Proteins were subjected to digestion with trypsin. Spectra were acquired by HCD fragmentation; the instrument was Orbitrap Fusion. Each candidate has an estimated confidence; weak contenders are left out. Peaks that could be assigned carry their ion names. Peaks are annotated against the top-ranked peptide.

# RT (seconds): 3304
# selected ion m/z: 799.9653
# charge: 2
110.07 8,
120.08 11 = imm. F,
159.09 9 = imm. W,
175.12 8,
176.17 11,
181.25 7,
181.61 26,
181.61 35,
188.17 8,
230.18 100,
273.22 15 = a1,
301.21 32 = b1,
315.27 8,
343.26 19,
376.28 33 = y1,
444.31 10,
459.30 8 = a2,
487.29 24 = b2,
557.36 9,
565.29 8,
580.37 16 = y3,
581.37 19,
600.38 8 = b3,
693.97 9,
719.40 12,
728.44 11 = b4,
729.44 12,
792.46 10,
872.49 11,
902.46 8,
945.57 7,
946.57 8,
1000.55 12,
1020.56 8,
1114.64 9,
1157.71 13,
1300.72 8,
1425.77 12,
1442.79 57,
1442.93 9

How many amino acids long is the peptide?
Peptide length = 9 residues.

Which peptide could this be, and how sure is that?
(tmt)-AWIQYQGFK(tmt) - 0.99